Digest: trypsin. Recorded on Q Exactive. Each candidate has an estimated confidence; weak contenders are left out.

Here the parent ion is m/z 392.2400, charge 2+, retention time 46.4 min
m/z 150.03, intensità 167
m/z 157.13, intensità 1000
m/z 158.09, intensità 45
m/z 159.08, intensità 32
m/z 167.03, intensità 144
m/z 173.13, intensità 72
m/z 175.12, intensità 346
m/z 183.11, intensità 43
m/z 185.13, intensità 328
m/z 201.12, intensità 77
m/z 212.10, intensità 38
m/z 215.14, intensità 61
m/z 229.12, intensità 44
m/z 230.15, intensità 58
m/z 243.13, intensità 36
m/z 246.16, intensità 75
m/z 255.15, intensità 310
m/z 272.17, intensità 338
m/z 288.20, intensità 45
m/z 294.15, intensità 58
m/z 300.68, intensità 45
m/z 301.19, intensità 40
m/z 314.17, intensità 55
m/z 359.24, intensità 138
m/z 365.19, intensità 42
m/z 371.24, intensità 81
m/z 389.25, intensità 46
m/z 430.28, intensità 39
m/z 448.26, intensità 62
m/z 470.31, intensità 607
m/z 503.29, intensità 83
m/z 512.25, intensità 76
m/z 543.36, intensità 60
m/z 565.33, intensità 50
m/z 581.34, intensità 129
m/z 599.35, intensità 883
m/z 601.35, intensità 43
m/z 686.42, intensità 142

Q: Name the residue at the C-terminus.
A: Arginine (R)

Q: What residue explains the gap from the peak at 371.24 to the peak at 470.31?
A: Here the gap is 99.07, a match for valine (V) with its residue mass of 99.07.

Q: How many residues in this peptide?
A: Residues: 7.

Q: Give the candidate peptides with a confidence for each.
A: ALEVVPR
Estimated probability: 99%
Other possibilities: -

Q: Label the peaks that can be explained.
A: 175.12 -> y1 +R, 272.17 -> y2 +P, 371.24 -> y3 +V, 470.31 -> y4 +V, 599.35 -> y5 +E, 185.13 -> b2 +AL, 314.17 -> b3 +E, 158.09 -> y1-17, 255.15 -> y2-17, 581.34 -> y5-18, 157.13 -> a2, 201.12 -> internal-EV-28, 215.14 -> internal-LE-28, 229.12 -> internal-EV, 243.13 -> internal-LE

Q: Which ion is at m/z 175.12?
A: Assignment for m/z 175.12: y1, i.e. the last residue (R), charge 1+.

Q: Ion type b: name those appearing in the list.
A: b2 and b3.